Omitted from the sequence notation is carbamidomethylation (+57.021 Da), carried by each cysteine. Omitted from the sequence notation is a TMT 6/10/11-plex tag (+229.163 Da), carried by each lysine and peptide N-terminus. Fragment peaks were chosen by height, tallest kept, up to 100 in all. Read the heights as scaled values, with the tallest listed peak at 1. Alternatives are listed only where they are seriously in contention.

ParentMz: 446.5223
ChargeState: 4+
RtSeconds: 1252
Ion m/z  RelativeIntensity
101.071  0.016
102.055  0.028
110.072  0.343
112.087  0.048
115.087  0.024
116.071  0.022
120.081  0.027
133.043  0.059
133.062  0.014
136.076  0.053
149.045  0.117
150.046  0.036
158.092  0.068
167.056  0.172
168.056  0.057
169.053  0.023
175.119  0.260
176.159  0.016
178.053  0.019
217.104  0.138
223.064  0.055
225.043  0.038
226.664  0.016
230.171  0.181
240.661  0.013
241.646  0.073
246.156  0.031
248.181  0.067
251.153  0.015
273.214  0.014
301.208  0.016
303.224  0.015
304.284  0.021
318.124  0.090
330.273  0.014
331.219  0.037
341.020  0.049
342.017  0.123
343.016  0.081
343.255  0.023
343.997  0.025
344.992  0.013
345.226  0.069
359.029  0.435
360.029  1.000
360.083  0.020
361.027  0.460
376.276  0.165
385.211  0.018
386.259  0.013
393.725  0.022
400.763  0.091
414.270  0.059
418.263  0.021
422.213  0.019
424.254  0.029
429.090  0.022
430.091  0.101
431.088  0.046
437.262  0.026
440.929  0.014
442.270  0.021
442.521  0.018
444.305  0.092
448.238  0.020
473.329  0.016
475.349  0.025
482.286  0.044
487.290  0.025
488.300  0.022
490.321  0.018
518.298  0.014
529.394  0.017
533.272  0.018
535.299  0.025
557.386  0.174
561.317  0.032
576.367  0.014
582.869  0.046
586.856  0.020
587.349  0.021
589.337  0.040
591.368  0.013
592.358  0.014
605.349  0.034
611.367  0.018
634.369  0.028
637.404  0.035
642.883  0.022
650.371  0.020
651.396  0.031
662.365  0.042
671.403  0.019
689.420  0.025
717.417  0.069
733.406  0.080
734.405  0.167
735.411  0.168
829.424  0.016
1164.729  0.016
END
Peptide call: LERPVILNHHVAR
Confidence: 0.98
Monoisotopic mass: 1782.0580 Da | Explained intensity: 21% | Bonds covered: 6 of 12 | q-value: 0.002 | Taxon: Rattus norvegicus | Measured neutral mass: 1782.060 Da
Peaks accounted for:
ion	m/z
imm(E)	102.06
imm(H)	110.07
imm(R-17)	112.09
y1-17	158.09
y1	175.12
intact tag	230.17
y4^2+	241.65
y2	246.16
b1	343.26
y3	345.23
precursor-17^4+	442.27
precursor-17^4+ isotope	442.52
a2	444.31
y4	482.29
b8^2+	582.87
b3-17	611.37
b9-17^2+	642.88
b9^2+	651.40
b8	1164.73

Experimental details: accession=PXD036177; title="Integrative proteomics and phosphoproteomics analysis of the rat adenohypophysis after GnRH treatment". The sample analysed here came from Rattus norvegicus. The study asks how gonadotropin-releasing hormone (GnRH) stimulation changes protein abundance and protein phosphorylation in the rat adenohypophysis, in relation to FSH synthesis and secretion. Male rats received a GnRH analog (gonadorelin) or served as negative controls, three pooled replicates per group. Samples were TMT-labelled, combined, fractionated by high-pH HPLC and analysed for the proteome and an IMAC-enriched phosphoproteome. Recorded for this sample: material: adenohypophysis; multiplexed conditions: negative control and GnRH (gonadorelin) treated. Proteolysis was carried out with trypsin. Precursors were fragmented using HCD; instrument: Q Exactive HF.